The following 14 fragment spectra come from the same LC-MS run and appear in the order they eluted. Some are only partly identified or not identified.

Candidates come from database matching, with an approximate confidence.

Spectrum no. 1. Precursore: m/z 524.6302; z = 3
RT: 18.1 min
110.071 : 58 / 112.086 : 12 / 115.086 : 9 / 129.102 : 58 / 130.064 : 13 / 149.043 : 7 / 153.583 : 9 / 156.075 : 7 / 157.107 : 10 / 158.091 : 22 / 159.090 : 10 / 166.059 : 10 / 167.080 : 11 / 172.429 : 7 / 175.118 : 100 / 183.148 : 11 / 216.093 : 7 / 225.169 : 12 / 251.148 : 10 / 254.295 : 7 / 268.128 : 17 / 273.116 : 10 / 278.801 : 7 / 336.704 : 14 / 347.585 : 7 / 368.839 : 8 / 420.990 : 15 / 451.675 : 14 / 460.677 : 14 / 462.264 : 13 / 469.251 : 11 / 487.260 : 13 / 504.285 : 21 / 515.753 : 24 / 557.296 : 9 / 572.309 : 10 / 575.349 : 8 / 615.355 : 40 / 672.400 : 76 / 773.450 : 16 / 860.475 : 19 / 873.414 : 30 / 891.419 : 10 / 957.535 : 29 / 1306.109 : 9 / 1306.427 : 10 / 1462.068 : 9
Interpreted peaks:
- y1, 175.118
- y4, 462.264
- y5, 575.349
- y6, 672.400
- y6(2+), 336.704
- y7, 773.450
- y8, 860.475
- y9, 957.535
- b5, 487.260
- b6, 615.355
- y1-H2O, 157.107
- y1-NH3, 158.091
- b5-H2O, 469.251
- R-NH3 immonium, 112.086
Top candidate: RAASTKPSTPLSVTR 99%
Mods: none
Molecular formula: C66H118N22O22
Mass error: -6.6 ppm
Cleavages seen: 8 of 14
From protein: Putative RNA polymerase-binding protein DksA (NITMOv2_0208, A0A0K2G7Q6)

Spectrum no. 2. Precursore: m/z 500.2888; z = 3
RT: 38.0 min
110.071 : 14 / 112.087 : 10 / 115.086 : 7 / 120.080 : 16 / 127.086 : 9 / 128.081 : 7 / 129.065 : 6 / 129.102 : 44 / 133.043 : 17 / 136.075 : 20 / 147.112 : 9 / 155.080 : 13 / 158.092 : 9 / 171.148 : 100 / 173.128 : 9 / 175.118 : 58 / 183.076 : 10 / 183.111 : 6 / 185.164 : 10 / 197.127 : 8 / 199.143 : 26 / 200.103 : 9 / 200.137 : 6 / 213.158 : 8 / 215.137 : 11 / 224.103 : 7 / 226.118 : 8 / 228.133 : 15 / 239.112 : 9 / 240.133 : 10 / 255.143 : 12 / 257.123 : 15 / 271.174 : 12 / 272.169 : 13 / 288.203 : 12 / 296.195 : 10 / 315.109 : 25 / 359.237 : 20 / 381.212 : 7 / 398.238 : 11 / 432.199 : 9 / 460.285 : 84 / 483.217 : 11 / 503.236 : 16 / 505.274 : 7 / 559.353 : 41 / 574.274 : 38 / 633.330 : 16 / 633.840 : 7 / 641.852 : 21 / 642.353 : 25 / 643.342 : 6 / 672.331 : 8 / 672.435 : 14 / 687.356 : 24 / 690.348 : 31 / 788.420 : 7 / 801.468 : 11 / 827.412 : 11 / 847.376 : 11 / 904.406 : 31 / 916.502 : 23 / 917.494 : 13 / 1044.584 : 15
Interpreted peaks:
- y1, 175.118
- y2, 288.203
- y3, 359.237
- y4, 460.285
- y5, 559.353
- y6, 672.435
- y7, 801.468
- y8, 916.502
- b2, 199.143
- b7, 827.412
- y1-NH3, 158.092
- y2-NH3, 271.174
- y11-H2O(2+), 641.852
- y11-NH3(2+), 642.353
- a2, 171.148
- internal-LV-CO, 185.164
- internal-VQ-CO, 200.137
- internal-LV, 213.158
- internal-VQ, 228.133
- internal-QQ, 257.123
- R-NH3 immonium, 112.087
Top candidate: VVQQKDELVTALR 99%
Mods: none
Molecular formula: C65H115N19O21
Mass error: -4.6 ppm
Cleavages seen: 9 of 12
From protein: Mercuric reductase (merA, A0A0K2GIB4)

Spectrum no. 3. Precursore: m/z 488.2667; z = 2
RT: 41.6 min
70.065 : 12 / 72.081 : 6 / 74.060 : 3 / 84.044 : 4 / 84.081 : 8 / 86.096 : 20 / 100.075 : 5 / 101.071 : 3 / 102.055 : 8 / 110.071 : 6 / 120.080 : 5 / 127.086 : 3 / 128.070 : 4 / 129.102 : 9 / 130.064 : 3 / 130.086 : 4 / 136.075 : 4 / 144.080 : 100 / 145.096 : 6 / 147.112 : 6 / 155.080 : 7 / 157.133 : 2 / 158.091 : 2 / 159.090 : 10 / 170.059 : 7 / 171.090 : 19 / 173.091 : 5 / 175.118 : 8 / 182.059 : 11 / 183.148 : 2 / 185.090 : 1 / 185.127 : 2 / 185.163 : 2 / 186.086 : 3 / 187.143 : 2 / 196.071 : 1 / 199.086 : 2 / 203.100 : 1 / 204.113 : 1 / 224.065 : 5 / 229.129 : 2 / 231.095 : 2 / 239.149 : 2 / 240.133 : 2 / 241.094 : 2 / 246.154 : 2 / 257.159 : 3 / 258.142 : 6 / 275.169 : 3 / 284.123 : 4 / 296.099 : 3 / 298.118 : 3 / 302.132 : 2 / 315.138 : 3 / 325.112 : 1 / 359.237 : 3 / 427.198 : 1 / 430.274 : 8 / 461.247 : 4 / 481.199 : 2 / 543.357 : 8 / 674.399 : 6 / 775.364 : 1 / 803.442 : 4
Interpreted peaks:
- y1, 175.118
- y2, 246.154
- y3, 359.237
- y4, 430.274
- y5, 543.357
- y6, 674.399
- y7, 803.442
- b2, 173.091
- b3, 302.132
- y1-NH3, 158.091
- y2-NH3, 229.129
- b2-H2O, 155.080
- b3-H2O, 284.123
- a2, 145.096
- T immonium, 74.060
- E-H2O immonium, 84.044
- L/I immonium, 86.096
- E immonium, 102.055
Top candidate: ATEMLALAR 99%
Mods: none
Molecular formula: C41H74N12O13S
Mass error: -3.1 ppm
Cleavages seen: 7 of 8
From protein: Sigma-54 dependent transcriptional regulator (atoC, A0A0K2GEN3)

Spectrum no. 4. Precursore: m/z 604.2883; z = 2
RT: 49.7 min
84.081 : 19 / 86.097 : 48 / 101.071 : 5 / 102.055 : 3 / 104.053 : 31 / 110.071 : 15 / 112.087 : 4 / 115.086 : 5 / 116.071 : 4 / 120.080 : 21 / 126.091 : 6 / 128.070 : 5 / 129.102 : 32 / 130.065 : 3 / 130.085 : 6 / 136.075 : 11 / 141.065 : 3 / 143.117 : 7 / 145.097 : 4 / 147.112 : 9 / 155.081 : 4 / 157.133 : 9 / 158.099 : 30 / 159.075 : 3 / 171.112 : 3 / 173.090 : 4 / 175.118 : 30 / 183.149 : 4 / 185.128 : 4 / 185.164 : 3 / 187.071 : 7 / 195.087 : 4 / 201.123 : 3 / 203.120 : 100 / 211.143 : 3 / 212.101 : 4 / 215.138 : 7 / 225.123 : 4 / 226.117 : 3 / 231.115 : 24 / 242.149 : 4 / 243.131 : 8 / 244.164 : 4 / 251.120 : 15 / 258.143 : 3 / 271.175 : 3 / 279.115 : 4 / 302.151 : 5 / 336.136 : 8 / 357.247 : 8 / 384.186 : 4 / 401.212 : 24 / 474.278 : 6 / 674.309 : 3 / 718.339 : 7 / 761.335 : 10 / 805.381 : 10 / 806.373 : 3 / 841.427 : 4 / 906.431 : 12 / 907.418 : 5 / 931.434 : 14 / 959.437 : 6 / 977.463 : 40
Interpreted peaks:
- y1, 175.118
- y3, 474.278
- y5, 718.339
- y6, 805.381
- y7, 906.431
- y8, 977.463
- b2, 231.115
- b3, 302.151
- y2-NH3, 271.175
- a2, 203.120
- internal-VA-CO, 143.117
- internal-AT-CO, 145.097
- internal-AT-H2O, 155.081
- internal-VA, 171.112
- internal-AT, 173.090
- L/I immonium, 86.097
- E immonium, 102.055
- M immonium, 104.053
- R-NH3 immonium, 112.087
Top candidate: MVATSDEWIR 99%
Mods: none
Molecular formula: C52H82N14O17S
Mass error: -6.8 ppm
Cleavages seen: 6 of 9
From protein: Beta-ketoacyl-[acyl-carrier-protein] synthase III (fabH, A0A0K2G811)

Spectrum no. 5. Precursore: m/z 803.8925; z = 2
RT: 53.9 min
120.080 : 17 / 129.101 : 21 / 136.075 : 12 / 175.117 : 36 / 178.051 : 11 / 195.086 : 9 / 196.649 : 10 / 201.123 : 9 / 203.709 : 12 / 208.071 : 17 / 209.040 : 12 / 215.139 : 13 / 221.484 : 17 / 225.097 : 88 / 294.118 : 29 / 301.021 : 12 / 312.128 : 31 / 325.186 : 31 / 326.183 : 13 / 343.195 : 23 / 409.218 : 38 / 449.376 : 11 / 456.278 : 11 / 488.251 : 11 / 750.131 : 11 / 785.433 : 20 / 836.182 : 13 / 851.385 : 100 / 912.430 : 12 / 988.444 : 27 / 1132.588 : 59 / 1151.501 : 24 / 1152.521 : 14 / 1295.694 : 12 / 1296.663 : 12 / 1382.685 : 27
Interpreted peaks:
- y1, 175.117
- y3, 409.218
- y7, 851.385
- y8, 988.444
- y9, 1151.501
- b4, 343.195
- b5, 456.278
- b4-H2O, 325.186
- F immonium, 120.080
- Y immonium, 136.075
Top candidate: AGITLYHPETDSFR 90%
Mods: none
Molecular formula: C72H107N19O23
Mass error: -5.1 ppm
Cleavages seen: 6 of 13
From protein: Nif-specific regulatory protein NifA (nifA, A0A0K2GIZ6)

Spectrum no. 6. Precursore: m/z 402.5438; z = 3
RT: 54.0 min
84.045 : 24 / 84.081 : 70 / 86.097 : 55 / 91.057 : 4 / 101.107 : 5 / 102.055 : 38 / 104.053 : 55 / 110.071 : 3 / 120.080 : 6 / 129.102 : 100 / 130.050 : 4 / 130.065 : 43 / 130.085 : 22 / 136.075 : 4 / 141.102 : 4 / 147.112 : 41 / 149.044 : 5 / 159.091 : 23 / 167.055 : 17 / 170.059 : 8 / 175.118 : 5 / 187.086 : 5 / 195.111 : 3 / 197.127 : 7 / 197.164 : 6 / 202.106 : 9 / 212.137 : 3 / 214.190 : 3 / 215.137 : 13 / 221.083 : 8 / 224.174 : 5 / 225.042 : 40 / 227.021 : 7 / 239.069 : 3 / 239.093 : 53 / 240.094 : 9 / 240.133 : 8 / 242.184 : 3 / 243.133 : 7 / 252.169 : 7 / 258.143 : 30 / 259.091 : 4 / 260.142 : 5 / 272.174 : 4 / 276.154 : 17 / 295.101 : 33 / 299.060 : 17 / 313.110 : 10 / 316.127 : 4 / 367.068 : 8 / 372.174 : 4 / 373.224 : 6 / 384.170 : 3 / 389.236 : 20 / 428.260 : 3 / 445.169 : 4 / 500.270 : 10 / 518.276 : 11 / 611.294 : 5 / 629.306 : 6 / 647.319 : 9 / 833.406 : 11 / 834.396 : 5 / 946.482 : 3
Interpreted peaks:
- y1, 147.112
- y2, 276.154
- y3, 389.236
- y4, 518.276
- y5, 647.319
- y6, 833.406
- y7, 946.482
- b2, 260.142
- b3, 373.224
- y1-H2O, 129.102
- y1-NH3, 130.085
- y2-H2O, 258.143
- y4-H2O, 500.270
- y5-H2O, 629.306
- internal-EEL, 372.174
- internal-KIW, 428.260
- internal-WEE, 445.169
- E-H2O immonium, 84.045
- K-NH3 immonium, 84.081
- L/I immonium, 86.097
- K immonium, 101.107
- E immonium, 102.055
- M immonium, 104.053
- W immonium, 159.091
Top candidate: MKIWEELEK 99%
Mods: none
Molecular formula: C55H88N12O16S
Mass error: -5.5 ppm
Cleavages seen: 7 of 8
From protein: Small ribosomal subunit protein bS1 (rpsA, A0A0K2G782)

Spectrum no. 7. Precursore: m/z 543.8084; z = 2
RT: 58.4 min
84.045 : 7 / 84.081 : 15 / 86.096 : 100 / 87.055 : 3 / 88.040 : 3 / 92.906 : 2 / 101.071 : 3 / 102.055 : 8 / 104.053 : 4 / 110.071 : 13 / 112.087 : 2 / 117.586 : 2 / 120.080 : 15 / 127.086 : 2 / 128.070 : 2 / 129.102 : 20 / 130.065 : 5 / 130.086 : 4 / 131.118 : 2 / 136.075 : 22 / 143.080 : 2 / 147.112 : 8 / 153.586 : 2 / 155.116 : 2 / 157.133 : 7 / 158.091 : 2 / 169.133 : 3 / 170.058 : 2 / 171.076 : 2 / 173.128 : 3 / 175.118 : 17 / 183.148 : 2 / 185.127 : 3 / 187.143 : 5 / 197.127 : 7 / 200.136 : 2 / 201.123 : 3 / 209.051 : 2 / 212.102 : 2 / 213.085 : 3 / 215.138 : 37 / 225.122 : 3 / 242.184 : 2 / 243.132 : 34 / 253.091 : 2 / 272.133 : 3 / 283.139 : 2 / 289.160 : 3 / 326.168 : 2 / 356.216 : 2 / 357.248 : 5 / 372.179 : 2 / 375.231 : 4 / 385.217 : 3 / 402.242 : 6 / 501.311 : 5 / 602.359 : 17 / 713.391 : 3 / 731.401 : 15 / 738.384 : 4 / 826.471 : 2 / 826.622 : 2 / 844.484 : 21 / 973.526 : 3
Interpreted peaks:
- y1, 175.118
- y2, 289.160
- y3, 402.242
- y4, 501.311
- y5, 602.359
- y6, 731.401
- y7, 844.484
- y8, 973.526
- b2, 243.132
- b3, 356.216
- y1-NH3, 158.091
- y2-NH3, 272.133
- y3-NH3, 385.217
- y6-H2O, 713.391
- y7-H2O, 826.471
- b2-H2O, 225.122
- a2, 215.138
- internal-TV-CO, 173.128
- internal-TV, 201.123
- E-H2O immonium, 84.045
- L/I immonium, 86.096
- N immonium, 87.055
- E immonium, 102.055
- R-NH3 immonium, 112.087
Top candidate: LELETVLNR 99%
Mods: none
Molecular formula: C47H83N13O16
Mass error: -5.4 ppm
Cleavages seen: 8 of 8
From protein: Uncharacterized protein (NITMOv2_3530, A0A0K2GH43)

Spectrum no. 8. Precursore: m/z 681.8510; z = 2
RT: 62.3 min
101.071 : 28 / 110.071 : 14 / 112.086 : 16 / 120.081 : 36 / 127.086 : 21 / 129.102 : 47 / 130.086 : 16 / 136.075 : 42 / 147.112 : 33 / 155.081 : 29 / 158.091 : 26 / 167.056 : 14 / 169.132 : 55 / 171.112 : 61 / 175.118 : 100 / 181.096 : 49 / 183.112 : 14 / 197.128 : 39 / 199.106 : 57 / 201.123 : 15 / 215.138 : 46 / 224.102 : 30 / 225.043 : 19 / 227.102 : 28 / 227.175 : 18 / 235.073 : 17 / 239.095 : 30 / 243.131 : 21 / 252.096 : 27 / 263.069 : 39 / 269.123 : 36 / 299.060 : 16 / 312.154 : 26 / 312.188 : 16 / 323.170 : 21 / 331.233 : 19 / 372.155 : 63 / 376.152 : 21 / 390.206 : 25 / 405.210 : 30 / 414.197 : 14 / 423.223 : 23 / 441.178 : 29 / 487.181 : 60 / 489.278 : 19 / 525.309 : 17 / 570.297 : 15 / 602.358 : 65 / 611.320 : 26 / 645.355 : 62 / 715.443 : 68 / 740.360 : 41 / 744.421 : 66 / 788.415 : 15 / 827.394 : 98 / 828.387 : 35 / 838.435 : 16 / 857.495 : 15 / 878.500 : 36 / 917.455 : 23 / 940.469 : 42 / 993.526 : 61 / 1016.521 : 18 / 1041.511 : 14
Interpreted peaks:
- y1, 175.118
- y5, 611.320
- y6, 740.360
- y7, 827.394
- y7(2+), 414.197
- y8, 940.469
- y9, 1041.511
- b4, 423.223
- y1-NH3, 158.091
- b4-H2O, 405.210
- a2, 197.128
- internal-LPT, 312.188
- Q immonium, 101.071
- H immonium, 110.071
- R-NH3 immonium, 112.086
Top candidate: [Gln->pyro-Glu]-QLPTLSEGEHLR 85% or ELM[Oxidation]DIVGGAEALK selected as M+1 5%
The evidence is split between these peptides.
Mods: cyclisation to pyroglutamate on the N-terminus
Molecular formula: C59H95N17O20
Mass error: -4.8 ppm
Cleavages seen: 6 of 11
From protein: DNA topoisomerase 1 (topA, A0A0K2G8P4)
Probable co-eluting peptide: NGPVDYIIVTNR (2+), giving b3 269.123, y3 390.206, y5 602.358, y6 715.443, y7 878.500, y8 993.526

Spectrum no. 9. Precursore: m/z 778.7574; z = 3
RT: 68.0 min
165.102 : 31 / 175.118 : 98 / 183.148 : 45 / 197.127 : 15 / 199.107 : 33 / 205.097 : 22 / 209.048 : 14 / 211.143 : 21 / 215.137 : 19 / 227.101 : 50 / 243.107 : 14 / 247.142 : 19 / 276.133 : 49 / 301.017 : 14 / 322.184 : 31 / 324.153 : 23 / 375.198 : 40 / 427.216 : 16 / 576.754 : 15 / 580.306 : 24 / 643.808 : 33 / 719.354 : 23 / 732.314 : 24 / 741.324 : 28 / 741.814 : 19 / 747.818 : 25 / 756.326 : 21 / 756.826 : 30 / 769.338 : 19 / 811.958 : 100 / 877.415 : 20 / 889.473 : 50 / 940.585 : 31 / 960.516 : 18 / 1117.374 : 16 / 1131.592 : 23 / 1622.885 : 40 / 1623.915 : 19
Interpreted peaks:
- y1, 175.118
- y8, 940.585
- y14, 1622.885
- y14(2+), 811.958
- b2, 276.133
- internal-PEP, 324.153
Top candidate: FQPEPIPLDEVEPAKEIVKR 60% or none of these 40%

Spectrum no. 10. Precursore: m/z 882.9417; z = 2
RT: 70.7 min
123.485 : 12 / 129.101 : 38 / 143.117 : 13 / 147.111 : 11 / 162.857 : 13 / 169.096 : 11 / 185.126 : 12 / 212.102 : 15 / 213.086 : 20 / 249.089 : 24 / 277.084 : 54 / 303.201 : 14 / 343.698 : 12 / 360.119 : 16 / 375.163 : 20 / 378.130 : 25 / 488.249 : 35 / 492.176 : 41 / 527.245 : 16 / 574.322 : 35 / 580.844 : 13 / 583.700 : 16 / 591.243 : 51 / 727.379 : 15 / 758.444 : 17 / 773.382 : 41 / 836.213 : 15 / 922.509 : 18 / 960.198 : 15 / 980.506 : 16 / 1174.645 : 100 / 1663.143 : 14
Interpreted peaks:
- y1, 147.111
- y3, 303.201
- y6, 574.322
- y8, 758.444
- y12, 1174.645
- b2, 277.084
- b3, 378.130
- b4, 492.176
- b5, 591.243
- y1-H2O, 129.101
- b2-CH4SO, 213.086
- b3-H2O, 360.119
- b5-CH4SO, 527.245
- a2, 249.089
- internal-AI, 185.126
- internal-PGVYA, 488.249
Top candidate: M[Oxidation]ETNVPGVYAIGDVVGK 99%
Mods: oxidation on M1
Molecular formula: C77H125N19O26S
Mass error: -4.3 ppm
Cleavages seen: 8 of 16
From protein: Dihydrolipoyl dehydrogenase (lpd, A0A0K2GBB3)

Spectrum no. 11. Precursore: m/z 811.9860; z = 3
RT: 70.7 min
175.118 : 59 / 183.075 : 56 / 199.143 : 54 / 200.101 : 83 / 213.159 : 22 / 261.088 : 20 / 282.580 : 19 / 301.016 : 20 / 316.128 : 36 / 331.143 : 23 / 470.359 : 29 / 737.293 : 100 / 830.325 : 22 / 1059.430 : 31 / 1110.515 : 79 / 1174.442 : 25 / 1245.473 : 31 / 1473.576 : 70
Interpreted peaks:
- y1, 175.118
- y8, 1059.430
- y9, 1174.442
- y10, 1245.473
- y12, 1473.576
- y12(2+), 737.293
- y13(2+), 830.325
- b2, 200.101
- b3, 331.143
- b2-NH3, 183.075
- internal-ME, 261.088
- internal-EW, 316.128
Top candidate: AQMEWEWPMADC[Carbamidomethyl]QENHSER 90%
Mods: carbamidomethylation on C12
Molecular formula: C101H144N30O35S3
Mass error: -8.7 ppm
Cleavages seen: 8 of 18
From protein: PilZ domain-containing protein (NITMOv2_3417, A0A0K2GG24)

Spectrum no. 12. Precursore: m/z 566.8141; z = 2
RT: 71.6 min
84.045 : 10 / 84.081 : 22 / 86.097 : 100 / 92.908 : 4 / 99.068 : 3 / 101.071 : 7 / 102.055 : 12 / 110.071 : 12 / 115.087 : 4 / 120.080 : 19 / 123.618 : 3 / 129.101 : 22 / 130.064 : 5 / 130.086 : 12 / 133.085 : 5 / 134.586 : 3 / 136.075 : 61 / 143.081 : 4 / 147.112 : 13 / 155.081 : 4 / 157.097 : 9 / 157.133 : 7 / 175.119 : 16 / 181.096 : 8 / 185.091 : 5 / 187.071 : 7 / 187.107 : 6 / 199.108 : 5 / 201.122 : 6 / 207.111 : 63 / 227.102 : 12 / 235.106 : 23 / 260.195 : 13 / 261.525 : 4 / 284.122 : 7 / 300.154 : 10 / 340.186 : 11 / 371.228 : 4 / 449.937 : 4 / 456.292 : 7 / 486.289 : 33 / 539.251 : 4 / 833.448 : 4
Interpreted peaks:
- y1, 147.112
- y2, 260.195
- y4, 486.289
- b2, 235.106
- y1-H2O, 129.101
- y1-NH3, 130.086
- y3-H2O, 371.228
- a2, 207.111
- internal-AD, 187.071
- internal-PE-CO, 199.108
- internal-PE, 227.102
- internal-ADL, 300.154
- internal-IPE, 340.186
- E-H2O immonium, 84.045
- K-NH3 immonium, 84.081
- L/I immonium, 86.097
- E immonium, 102.055
- Y immonium, 136.075
Top candidate: AYADLIPELK 90%
Mods: none
Molecular formula: C53H85N11O16
Mass error: -3.5 ppm
Cleavages seen: 4 of 9
From protein: Dihydroorotate dehydrogenase (pyrD, A0A0K2G972)

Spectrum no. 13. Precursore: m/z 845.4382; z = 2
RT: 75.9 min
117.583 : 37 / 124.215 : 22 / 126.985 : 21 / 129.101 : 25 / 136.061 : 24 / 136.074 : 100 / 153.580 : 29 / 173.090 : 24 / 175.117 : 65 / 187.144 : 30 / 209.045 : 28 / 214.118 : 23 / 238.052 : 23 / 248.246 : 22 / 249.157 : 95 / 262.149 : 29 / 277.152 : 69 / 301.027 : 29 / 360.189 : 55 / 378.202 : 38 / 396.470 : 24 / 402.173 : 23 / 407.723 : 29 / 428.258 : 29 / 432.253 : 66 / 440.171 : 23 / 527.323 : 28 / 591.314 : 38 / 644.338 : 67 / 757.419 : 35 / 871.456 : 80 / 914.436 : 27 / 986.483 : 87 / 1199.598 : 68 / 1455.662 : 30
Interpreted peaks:
- y1, 175.117
- y2, 262.149
- y4, 432.253
- y6, 644.338
- y7, 757.419
- y8, 871.456
- y9, 986.483
- y11, 1199.598
- b2, 277.152
- b3, 378.202
- b3-H2O, 360.189
- a2, 249.157
- internal-NV, 214.118
- Y immonium, 136.074
Top candidate: IYTLNVDNLPDAVSR 99%
Mods: none
Molecular formula: C74H120N20O25
Mass error: -6.8 ppm
Cleavages seen: 10 of 14
From protein: Novel STAND NTPase 5 domain-containing protein (NITMOv2_0746, A0A0K2G995)

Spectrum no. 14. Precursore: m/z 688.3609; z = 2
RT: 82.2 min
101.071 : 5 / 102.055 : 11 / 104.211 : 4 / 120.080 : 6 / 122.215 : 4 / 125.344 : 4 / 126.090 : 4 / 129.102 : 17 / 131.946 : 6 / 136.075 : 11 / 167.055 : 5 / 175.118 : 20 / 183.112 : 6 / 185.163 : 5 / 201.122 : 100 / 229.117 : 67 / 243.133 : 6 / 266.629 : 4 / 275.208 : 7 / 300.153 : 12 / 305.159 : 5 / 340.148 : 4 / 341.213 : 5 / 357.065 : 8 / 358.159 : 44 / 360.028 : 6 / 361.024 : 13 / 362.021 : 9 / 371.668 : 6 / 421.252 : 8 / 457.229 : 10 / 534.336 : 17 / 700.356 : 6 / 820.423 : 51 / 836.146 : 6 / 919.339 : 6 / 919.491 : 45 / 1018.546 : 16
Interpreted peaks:
- y1, 175.118
- y3, 421.252
- y4, 534.336
- y7, 820.423
- y8, 919.491
- b2, 229.117
- b3, 358.159
- b4, 457.229
- y2-NH3, 305.159
- b3-H2O, 340.148
- a2, 201.122
- internal-IE, 243.133
- E immonium, 102.055
- F immonium, 120.080
Top candidate: DIEVVGNDLVFR 99%
Mods: none
Molecular formula: C61H98N16O20
Mass error: -5.1 ppm
Cleavages seen: 7 of 11
From protein: Peptidase U62 (pmbA, A0A0K2GA68)

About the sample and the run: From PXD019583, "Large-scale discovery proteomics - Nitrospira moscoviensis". Sample organism: Nitrospira moscoviensis. Recorded for this sample: run type: fraction series; strain: M-1; genome: NZ_CP011801.1; material: cells; medium: NOB mineral salts medium with nitrite; setting: membrane bioreactor, steady state; extract: soluble protein fraction, high pH reversed-phase fractionated; fraction: high pH fraction 4. Peptides were produced with trypsin as the protease. The experiment used Q Exactive as its mass spectrometer.